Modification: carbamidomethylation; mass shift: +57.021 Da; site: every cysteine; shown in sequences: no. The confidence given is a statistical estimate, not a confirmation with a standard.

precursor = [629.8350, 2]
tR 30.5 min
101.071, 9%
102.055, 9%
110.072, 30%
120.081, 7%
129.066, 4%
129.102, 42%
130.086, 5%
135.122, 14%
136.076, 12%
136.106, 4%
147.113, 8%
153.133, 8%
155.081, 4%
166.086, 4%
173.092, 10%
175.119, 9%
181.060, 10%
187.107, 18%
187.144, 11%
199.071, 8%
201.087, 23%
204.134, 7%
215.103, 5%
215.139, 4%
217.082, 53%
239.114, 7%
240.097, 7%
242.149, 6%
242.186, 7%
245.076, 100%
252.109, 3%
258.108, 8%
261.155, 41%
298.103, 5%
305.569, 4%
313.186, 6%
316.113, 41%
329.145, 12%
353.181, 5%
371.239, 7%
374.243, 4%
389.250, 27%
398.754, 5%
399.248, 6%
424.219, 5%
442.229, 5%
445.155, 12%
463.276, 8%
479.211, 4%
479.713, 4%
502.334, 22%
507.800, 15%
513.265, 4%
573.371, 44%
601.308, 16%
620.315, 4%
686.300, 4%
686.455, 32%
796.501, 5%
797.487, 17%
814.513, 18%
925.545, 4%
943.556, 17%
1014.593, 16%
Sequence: DEAEQLALKGGK (50%) or DEAEQIALKGGK (50%)
Observed mass: 1257.655 Da
Peak annotations (best match): 147.11 [y1], 204.13 [y2], 261.16 [y3], 389.25 [y4], 502.33 [y5], 573.37 [y6], 686.46 [y7], 814.51 [y8], 943.56 [y9], 1014.59 [y10], 507.80 [y10++], 245.08 [b2], 316.11 [b3], 445.16 [b4], 686.30 [b6], 129.10 [y1-H2O], 130.09 [y1-NH3], 187.11 [y2-NH3], 371.24 [y4-H2O], 797.49 [y8-NH3], 399.25 [y8-NH3++], 925.55 [y9-H2O], 463.28 [y9-H2O++], 298.10 [b3-H2O], 217.08 [a2], 173.09 [internal-EA-CO], 201.09 [internal-EA], 240.10 [internal-EQ-H2O], 242.15 [internal-QL], 242.19 [internal-LK], 258.11 [internal-EQ], 313.19 [internal-QLA], 329.15 [internal-AEQ], 442.23 [internal-AEQL], 101.07 [imm. Q], 102.06 [imm. E]

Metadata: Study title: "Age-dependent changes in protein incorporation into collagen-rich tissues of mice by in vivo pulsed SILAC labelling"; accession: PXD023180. Organism(s): Mus musculus. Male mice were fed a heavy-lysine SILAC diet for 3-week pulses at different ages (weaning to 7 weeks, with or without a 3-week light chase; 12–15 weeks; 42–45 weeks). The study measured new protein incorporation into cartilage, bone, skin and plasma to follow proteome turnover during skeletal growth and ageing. The peptides result from digestion with trypsin. Fragmentation type: HCD.